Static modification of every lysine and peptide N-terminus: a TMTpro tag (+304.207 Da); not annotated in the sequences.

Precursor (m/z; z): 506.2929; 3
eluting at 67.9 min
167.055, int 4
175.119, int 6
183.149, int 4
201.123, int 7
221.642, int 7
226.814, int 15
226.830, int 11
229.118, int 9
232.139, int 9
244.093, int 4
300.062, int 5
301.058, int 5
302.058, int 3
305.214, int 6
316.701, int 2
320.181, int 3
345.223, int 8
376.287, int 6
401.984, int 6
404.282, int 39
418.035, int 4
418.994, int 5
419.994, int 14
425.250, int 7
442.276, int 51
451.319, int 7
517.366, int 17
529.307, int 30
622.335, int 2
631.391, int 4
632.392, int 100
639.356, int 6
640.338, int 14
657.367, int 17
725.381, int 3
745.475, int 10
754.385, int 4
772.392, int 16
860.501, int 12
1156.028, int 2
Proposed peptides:
* VIDIDQSPIGR - firm
PTMs: only the fixed ones
Molecular formula: C60[13C]7H114N16[15N]2O21
Precursor mass error: -0.8 ppm
Share of listed intensity explained: 80%
Bonds covered: 10 of 10
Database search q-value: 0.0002
Ion assignments:
mz,ion
632.392,b3
442.276,y4
404.282,b1
529.307,y5
517.366,b2
657.367,y6
772.392,y7
640.338,y6-NH3
860.501,b5
745.475,b4
229.118,internal-ID
232.139,y2
345.223,y3
425.250,y4-NH3
221.642,y4^2
201.123,internal-ID-CO
376.287,a1
639.356,y6-H2O
305.214,intact tag
175.119,y1
244.093,internal-DQ
754.385,y7-H2O
320.181,y6-H2O^2

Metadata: Digestion enzyme: trypsin. Acquired on Orbitrap Fusion Lumos.